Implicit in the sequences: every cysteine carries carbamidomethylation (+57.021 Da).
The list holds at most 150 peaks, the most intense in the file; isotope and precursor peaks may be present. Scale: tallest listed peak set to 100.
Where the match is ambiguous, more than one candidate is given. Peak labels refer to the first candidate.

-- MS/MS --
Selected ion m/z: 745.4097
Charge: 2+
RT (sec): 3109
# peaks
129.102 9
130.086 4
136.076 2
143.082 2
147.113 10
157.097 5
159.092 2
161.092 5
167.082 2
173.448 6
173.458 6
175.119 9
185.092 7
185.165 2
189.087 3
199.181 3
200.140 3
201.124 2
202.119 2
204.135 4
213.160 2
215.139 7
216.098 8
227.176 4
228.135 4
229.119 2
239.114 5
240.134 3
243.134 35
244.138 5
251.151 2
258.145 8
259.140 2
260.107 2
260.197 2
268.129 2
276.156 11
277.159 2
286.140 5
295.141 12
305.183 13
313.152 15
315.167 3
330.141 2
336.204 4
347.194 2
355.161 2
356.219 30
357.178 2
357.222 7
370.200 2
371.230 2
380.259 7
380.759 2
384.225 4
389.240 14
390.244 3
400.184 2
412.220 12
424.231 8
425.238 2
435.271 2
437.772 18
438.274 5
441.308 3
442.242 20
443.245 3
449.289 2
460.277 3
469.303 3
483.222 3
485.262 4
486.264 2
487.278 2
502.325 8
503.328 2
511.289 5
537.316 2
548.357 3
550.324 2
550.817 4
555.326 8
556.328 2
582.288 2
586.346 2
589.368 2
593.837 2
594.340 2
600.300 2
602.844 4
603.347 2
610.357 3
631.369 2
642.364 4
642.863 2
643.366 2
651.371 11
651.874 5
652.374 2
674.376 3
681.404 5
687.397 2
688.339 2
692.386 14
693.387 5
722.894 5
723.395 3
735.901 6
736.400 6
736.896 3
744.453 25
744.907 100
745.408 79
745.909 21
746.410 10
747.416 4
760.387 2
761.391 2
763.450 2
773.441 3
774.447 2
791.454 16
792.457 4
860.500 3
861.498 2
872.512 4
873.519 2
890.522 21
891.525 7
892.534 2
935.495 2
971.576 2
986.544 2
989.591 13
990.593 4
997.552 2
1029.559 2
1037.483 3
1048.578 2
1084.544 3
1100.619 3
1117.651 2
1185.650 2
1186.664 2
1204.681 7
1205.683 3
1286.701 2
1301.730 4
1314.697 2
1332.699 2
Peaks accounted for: 147.113 (y1) | 204.135 (y2) | 305.183 (y3) | 442.242 (y4) | 555.326 (y5) | 692.386 (y6) | 791.454 (y7) | 890.522 (y8) | 989.591 (y9) | 1117.651 (y10) | 1204.681 (y11) | 602.844 (y11(2+)) | 1301.730 (y12) | 651.371 (y12(2+)) | 189.087 (b2) | 286.140 (b3) | 600.300 (b6) | 935.495 (b9) | 1048.578 (b10) | 1185.650 (b11) | 129.102 (y1-H2O) | 130.086 (y1-NH3) | 424.231 (y4-H2O) | 537.316 (y5-H2O) | 674.376 (y6-H2O) | 773.441 (y7-H2O) | 872.512 (y8-H2O) | 971.576 (y9-H2O) | 1100.619 (y10-NH3) | 550.324 (y10-H2O(2+)) | 550.817 (y10-NH3(2+)) | 593.837 (y11-H2O(2+)) | 642.364 (y12-H2O(2+)) | 268.129 (b3-H2O) | 355.161 (b4-H2O) | 483.222 (b5-H2O) | 582.288 (b6-H2O) | 161.092 (a2) | 258.145 (a3) | 745.408 (prec(2+)) | 295.141 (internal PSQ-H2O) | 313.152 (internal PSQ) | 315.167 (internal SQV) | 336.204 (internal VVH) | 400.184 (internal SPSQ) | 412.220 (internal PSQV) | 435.271 (internal VVVH) | 449.289 (internal VVHI) | 487.278 (internal VHIH) | 511.289 (internal PSQVV) | 610.357 (internal PSQVVV) | 425.238 (y4-H2O isotope) | 443.245 (y4 isotope) | 556.328 (y5 isotope) | 594.340 (y11-H2O(2+) isotope) | 603.347 (y11(2+) isotope) | 642.863 (y12-H2O(2+) isotope) | 643.366 (y12-H2O(2+) 2nd isotope) | 651.874 (y12(2+) isotope) | 652.374 (y12(2+) 2nd isotope) | 693.387 (y6 isotope) | 745.909 (prec(2+) isotope) | 746.410 (prec(2+) 2nd isotope) | 774.447 (y7-H2O isotope) | 792.457 (y7 isotope) | 873.519 (y8-H2O isotope) | 891.525 (y8 isotope) | 892.534 (y8 2nd isotope) | 990.593 (y9 isotope) | 1205.683 (y11 isotope)
Putative IDs:
* TSPSQVVVHIHTGK, probability 99%
Modified residues: none; Formula: C65H108N20O20; Error: -0.0 ppm; Explained intensity: 49%; Protein match: Small ribosomal subunit protein uS3 (rpsC, Q8RIG1); Position in protein: 60-73; Organism: Fusobacterium nucleatum

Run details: Species: Fusobacterium nucleatum subsp. nucleatum ATCC 23726. Protein cleavage by trypsin. MS/MS on Orbitrap Fusion, fragmentation by HCD.